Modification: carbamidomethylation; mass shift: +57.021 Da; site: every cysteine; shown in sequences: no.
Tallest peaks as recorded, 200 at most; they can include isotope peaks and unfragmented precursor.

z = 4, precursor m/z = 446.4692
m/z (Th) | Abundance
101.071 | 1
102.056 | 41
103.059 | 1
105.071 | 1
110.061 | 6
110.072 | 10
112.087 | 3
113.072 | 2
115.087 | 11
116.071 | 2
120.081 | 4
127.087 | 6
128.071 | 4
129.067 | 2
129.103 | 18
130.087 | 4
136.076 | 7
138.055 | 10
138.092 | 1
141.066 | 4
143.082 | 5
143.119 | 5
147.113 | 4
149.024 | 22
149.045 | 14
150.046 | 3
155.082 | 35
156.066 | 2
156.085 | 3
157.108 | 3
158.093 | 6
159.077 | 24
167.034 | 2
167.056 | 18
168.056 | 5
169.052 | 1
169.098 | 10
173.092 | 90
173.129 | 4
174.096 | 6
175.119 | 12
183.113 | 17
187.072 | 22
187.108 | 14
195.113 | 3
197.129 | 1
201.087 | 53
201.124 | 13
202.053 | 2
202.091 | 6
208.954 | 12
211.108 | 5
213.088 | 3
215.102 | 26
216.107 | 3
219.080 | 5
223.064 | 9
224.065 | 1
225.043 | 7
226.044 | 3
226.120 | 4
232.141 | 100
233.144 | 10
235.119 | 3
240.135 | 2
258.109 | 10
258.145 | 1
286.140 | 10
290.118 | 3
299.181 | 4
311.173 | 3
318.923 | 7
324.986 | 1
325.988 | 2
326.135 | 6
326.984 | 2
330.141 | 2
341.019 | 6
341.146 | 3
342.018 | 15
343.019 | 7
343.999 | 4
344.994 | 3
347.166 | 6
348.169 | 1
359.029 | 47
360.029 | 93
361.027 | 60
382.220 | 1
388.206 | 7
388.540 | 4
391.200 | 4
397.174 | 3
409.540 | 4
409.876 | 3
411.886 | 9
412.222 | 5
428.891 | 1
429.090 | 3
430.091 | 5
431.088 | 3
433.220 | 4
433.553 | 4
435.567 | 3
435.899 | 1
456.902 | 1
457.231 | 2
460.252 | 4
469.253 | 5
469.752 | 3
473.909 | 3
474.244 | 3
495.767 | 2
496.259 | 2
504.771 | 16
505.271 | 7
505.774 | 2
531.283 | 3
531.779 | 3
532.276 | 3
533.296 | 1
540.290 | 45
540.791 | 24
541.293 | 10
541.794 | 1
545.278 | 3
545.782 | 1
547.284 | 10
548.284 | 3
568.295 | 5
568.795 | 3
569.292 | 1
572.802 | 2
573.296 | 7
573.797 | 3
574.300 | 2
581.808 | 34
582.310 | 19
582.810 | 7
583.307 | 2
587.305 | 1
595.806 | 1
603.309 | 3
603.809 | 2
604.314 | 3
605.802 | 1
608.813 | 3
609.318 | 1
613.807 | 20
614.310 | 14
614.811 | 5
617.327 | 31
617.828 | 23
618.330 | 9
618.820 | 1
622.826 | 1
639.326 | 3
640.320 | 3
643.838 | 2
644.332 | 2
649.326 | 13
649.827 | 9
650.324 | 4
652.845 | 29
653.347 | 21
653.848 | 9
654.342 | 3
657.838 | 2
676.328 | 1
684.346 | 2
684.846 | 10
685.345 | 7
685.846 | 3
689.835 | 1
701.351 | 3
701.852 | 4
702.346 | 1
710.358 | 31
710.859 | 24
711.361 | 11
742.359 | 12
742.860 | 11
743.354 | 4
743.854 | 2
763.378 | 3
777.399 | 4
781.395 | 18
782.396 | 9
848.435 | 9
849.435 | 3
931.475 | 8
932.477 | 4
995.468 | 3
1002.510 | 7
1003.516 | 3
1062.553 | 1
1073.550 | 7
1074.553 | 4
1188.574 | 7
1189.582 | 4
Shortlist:
* AEVDAAM[+15.9949]AARPHSIDGR | very strong
Mods: oxidation on M7
Molecular formula: C72H119N25O26S
Calculated monoisotopic mass: 1781.8479 Da
Explained intensity: 52%
Protein's organism: Homo sapiens
Neutral mass: 1781.848 Da
Peak assignments: 175.119 [y1], 232.141 [y2], 347.166 [y3], 460.252 [y4], 547.284 [y5], 684.346 [y6], 781.395 [y7], 391.200 [y7++], 469.253 [y8++], 504.771 [y9++], 540.290 [y10++], 613.807 [y11++], 409.540 [y11+++], 649.326 [y12++], 433.220 [y12+++], 684.846 [y13++], 456.902 [y13+++], 742.359 [y14++], 201.087 [b2], 157.108 [y1-H2O], 158.093 [y1-NH3], 330.141 [y3-NH3], 495.767 [y9-H2O++], 496.259 [y9-NH3++], 1062.553 [y10-NH3], 531.283 [y10-H2O++], 581.808 [y11-CH4SO++], 617.327 [y12-CH4SO++], 640.320 [y12-H2O++], 652.845 [y13-CH4SO++], 676.328 [y13-NH3++], 710.358 [y14-CH4SO++], 397.174 [b4-H2O], 173.092 [a2], 258.109 [int(DAA)], 286.140 [int(VDA)], 290.118 [int(AAM[+15.9949])], 299.181 [int(AAR)], 102.056 [imm(E)], 110.072 [imm(H)], 112.087 [imm(R-NH3)], 103.059 [imm(E) iso1], 174.096 [a2 iso1], 202.091 [b2 iso1], 233.144 [y2 iso1], 348.169 [y3 iso1], 409.876 [y11+++ iso1], 433.553 [y12+++ iso1], 469.752 [y8++ iso1], 505.271 [y9++ iso1], 505.774 [y9++ iso2], 540.791 [y10++ iso1], 541.293 [y10++ iso2], 541.794 [y10++ iso3], 548.284 [y5 iso1], 582.310 [y11-CH4SO++ iso1], 582.810 [y11-CH4SO++ iso2], 583.307 [y11-CH4SO++ iso3], 614.310 [y11++ iso1], 614.811 [y11++ iso2], 617.828 [y12-CH4SO++ iso1], 618.330 [y12-CH4SO++ iso2], 649.827 [y12++ iso1], 650.324 [y12++ iso2], 653.347 [y13-CH4SO++ iso1], 653.848 [y13-CH4SO++ iso2], 685.345 [y13++ iso1], 685.846 [y13++ iso2], 710.859 [y14-CH4SO++ iso1], 711.361 [y14-CH4SO++ iso2], 742.860 [y14++ iso1], 782.396 [y7 iso1]

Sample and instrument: The sample material stems from Homo sapiens. Experimental condition: material: peripheral blood mononuclear cells; treatment: untreated control; extract: nuclear proteins; method: Q Exactive LC-MS/MS. The method of fragmentation was HCD.